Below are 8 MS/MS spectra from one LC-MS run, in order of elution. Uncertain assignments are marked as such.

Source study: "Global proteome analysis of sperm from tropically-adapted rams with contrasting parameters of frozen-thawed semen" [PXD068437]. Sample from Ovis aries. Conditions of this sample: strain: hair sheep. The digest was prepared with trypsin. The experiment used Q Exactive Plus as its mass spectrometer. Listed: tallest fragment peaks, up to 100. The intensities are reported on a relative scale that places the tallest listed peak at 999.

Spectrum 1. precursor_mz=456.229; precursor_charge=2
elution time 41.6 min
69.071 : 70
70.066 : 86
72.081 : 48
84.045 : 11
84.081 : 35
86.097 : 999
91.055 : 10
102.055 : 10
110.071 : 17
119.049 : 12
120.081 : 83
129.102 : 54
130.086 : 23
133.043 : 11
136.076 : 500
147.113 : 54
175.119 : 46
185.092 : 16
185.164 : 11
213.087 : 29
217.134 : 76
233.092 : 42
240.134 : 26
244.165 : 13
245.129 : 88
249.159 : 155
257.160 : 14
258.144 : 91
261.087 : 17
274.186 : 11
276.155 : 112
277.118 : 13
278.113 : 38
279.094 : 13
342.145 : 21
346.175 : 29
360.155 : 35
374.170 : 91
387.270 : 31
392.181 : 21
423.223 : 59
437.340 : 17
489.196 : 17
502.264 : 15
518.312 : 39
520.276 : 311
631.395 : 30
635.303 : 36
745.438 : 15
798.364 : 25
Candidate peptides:
- YDILMEK - outside chance
Labelled peaks: 86.097 (imm. L/I) | 136.076 (imm. Y) | 520.276 (y(4)) | 276.155 (y(2)) | 258.144 (y(2)-18) | 374.170 (b(3)-18) | 147.113 (y(1)) | 129.102 (y(1)-18) | 84.081 (imm. K-17) | 130.086 (y(1)-17) | 392.181 (b(3)) | 261.087 (b(2)-18) | 502.264 (y(4)-18) | 279.094 (b(2)) | 84.045 (imm. E-18) | 102.055 (imm. E)

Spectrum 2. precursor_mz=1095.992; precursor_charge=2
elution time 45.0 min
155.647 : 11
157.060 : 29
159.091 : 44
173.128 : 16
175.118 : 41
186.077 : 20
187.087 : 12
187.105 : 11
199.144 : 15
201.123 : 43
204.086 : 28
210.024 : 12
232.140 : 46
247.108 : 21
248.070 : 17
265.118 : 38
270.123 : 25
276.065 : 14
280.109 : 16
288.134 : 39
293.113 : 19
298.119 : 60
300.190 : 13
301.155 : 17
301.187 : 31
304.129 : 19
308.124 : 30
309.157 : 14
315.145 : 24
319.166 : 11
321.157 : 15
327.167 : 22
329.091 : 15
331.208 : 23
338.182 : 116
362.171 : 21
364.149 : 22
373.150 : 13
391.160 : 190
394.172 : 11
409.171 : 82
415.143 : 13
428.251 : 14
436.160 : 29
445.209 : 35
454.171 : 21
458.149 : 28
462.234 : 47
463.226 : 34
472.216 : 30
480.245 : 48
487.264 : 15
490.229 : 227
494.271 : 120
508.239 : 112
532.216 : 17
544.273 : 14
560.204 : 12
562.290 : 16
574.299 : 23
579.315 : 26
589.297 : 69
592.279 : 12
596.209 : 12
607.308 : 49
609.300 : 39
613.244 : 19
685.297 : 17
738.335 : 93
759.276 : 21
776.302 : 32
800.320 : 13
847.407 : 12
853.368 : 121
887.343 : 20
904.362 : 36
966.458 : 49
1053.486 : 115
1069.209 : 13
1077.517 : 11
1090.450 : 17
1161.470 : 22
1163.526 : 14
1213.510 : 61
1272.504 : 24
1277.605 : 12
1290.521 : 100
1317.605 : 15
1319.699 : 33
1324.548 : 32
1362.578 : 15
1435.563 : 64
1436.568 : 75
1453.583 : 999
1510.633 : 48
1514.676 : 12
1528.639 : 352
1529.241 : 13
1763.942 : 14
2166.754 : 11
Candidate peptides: no reliable match

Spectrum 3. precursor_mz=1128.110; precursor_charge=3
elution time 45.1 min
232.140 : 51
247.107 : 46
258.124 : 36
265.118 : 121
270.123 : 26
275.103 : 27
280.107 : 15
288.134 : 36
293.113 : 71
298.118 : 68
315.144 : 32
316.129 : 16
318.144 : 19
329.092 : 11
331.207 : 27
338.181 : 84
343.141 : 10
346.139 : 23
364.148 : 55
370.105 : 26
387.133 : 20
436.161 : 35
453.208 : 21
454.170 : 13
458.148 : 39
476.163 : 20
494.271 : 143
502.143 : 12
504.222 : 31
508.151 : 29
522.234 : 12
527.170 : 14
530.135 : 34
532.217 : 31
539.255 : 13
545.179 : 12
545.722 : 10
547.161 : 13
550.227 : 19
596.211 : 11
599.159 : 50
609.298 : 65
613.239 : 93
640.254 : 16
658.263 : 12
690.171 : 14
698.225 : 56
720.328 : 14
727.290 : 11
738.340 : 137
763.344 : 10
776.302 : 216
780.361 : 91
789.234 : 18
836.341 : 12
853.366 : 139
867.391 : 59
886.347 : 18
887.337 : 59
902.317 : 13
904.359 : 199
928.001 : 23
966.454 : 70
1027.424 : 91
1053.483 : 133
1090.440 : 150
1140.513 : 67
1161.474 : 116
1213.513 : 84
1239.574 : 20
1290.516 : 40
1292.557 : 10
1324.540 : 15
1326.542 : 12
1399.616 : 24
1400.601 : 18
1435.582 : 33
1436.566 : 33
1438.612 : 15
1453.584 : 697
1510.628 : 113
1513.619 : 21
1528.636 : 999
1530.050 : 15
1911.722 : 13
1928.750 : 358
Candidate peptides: unknown

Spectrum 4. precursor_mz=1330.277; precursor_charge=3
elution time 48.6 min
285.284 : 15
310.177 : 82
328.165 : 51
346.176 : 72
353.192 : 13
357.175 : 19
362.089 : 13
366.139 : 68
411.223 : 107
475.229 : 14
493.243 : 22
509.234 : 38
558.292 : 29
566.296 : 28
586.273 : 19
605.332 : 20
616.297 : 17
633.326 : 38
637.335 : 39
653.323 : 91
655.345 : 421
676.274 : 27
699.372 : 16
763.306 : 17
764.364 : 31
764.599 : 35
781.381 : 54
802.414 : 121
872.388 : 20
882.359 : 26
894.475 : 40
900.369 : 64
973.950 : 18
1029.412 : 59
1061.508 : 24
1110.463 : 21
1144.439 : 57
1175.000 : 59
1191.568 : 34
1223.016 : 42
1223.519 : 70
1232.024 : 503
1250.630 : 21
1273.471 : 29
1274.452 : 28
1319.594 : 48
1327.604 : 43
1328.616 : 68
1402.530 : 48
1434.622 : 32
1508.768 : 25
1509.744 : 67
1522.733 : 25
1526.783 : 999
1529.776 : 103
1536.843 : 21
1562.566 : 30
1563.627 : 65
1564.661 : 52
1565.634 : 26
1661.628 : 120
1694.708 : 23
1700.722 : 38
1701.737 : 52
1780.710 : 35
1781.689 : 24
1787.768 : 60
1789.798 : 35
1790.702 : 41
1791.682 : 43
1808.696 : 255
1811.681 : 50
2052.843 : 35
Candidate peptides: unidentified

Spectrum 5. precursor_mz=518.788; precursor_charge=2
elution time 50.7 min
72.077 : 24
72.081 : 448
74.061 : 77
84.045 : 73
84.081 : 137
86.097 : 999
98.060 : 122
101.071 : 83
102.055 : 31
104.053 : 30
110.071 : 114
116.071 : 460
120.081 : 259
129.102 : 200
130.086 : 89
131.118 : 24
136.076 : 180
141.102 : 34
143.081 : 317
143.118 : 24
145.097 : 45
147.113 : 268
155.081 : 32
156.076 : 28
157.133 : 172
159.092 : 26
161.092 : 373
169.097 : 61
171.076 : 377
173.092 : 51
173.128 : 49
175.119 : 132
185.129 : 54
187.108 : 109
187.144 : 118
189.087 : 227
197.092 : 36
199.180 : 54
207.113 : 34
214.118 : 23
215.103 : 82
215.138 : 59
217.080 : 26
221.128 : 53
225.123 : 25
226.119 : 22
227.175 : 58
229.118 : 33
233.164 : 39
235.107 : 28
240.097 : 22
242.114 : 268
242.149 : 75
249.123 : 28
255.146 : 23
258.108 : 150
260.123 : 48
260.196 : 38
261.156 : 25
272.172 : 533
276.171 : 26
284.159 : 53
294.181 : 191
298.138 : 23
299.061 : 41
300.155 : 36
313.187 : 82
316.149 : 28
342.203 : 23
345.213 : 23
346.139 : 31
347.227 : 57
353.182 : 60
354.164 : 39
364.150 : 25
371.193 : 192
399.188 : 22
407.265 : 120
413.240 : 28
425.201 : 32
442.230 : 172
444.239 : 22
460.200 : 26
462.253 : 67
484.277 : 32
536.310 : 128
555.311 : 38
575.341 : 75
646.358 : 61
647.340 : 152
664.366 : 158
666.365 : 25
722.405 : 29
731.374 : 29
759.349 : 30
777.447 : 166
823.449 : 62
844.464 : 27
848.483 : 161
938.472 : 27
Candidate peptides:
- AAVEALSFTK - uncertain
Labelled peaks: 86.097 (imm. L/I) | 72.081 (imm. V) | 143.081 (b(2)) | 147.113 (y(1)) | 120.081 (imm. F) | 129.102 (y(1)-18) | 371.193 (b(4)) | 442.230 (b(5)) | 84.081 (imm. K-17) | 130.086 (y(1)-17) | 74.061 (imm. T) | 242.149 (b(3)) | 84.045 (imm. E-18) | 353.182 (b(4)-18) | 555.311 (b(6)) | 300.155 (int AVE) | 102.055 (imm. E) | 413.240 (int VEAL)
Probably mixed in: VDTFLDSLK, 2+, precursor 519.28. Ions: 215.103 (b(2)) | 260.196 (y(2)) | 316.149 (b(3)) | 347.227 (y(3)) | 462.253 (y(4)) | 575.341 (y(5)) | 722.405 (y(6))

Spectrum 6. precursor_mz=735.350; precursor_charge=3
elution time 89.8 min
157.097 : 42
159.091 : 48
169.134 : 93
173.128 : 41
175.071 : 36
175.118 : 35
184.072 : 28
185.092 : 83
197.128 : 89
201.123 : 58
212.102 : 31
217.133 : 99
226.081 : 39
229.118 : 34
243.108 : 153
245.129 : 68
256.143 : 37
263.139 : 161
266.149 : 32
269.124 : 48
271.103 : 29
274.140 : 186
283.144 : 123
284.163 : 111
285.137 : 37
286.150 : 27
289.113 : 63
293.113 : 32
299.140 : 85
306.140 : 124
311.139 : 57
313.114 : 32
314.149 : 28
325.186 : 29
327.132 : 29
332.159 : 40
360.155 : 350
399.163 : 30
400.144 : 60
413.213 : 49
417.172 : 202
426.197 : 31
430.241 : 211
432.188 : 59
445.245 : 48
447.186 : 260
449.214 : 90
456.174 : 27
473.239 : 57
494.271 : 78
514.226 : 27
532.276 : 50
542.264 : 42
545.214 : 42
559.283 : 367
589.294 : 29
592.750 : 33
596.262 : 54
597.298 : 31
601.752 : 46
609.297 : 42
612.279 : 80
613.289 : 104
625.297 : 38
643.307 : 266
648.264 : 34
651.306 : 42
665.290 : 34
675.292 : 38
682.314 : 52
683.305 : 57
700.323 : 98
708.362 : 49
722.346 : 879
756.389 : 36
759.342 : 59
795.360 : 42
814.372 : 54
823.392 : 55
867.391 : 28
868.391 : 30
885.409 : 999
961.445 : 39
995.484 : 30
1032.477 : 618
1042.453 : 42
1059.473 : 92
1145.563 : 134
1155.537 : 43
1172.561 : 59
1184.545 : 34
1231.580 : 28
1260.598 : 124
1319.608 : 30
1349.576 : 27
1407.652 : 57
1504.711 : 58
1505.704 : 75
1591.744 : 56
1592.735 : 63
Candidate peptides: no reliable match

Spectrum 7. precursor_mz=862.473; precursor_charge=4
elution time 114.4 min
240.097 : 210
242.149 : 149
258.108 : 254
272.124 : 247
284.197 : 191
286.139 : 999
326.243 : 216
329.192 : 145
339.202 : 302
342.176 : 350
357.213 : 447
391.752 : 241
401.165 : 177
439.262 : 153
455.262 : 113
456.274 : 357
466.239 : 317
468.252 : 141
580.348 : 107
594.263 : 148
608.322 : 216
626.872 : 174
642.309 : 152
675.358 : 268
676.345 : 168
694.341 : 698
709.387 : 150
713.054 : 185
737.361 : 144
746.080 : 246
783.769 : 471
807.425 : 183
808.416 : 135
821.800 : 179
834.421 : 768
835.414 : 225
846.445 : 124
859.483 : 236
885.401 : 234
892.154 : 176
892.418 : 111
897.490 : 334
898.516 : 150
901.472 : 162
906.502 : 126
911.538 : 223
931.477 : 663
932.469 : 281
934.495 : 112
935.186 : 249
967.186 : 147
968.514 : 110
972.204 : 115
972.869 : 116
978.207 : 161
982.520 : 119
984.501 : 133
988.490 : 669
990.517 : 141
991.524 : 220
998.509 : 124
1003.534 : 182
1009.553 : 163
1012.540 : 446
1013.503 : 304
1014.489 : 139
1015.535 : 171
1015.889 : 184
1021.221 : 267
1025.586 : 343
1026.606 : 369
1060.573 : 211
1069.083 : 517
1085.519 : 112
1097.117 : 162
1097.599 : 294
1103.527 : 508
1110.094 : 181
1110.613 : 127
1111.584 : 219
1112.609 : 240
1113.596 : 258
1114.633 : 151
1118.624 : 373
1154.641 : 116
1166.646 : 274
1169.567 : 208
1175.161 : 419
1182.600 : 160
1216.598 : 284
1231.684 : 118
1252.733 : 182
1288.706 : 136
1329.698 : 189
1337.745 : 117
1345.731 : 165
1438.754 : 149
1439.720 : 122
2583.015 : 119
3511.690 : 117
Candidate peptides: unassigned
Part of the spectrum fits: IDGVEQLNNILVIGMTNRPDLIDEALLRPGR, 4+, precursor 861.97. Ions: 286.139 (b(3)) | 329.192 (y(3)) | 642.309 (b(6)) | 911.538 (y(8)) | 1252.733 (y(11))

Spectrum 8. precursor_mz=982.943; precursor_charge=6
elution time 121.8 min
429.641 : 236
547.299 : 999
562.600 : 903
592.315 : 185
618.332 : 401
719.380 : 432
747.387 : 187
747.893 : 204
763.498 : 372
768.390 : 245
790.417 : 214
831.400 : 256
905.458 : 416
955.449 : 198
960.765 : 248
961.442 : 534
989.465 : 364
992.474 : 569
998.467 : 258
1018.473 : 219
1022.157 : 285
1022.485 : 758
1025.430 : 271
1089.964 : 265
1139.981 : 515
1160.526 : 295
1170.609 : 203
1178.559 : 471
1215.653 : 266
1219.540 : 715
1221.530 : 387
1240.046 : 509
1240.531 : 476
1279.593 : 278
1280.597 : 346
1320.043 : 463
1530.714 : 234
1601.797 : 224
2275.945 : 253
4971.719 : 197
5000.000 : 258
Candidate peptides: unknown